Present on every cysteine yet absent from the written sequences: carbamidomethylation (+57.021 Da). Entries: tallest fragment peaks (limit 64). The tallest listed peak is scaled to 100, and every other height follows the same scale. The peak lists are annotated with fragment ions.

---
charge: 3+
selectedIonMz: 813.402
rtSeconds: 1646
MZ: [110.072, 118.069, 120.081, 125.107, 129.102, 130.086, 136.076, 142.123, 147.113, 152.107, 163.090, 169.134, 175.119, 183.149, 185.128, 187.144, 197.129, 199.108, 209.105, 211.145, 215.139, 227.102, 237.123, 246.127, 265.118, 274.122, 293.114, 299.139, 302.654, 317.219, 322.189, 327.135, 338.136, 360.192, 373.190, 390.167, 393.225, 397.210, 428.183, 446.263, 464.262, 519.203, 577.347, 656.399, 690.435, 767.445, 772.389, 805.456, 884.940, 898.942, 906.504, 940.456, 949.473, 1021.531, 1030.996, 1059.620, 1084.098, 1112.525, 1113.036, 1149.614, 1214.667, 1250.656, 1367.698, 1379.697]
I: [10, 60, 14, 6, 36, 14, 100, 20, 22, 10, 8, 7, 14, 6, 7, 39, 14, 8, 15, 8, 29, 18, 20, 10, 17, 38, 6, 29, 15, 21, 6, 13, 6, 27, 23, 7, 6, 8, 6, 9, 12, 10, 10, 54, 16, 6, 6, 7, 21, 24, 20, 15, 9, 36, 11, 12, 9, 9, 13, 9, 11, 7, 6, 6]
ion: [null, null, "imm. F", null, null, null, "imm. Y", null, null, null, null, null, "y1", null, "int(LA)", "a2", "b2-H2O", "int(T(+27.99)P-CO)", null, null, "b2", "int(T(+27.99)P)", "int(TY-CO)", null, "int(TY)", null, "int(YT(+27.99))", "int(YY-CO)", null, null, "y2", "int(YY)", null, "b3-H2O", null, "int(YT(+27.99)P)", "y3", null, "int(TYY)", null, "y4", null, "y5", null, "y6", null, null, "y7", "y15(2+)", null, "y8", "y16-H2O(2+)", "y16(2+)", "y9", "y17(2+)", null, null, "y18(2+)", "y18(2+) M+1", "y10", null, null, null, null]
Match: LTYYT(+27.99)PEYETKDTDILAAFR [0.75]; alternatively LTYYTPEYET(+27.99)KDTDILAAFR [0.05]
The fragments leave the site open.

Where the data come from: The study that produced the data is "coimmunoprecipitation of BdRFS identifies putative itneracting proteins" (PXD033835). Species of origin: Brachypodium distachyon. Cleavage enzyme: trypsin. Measured on Q Exactive HF (HCD).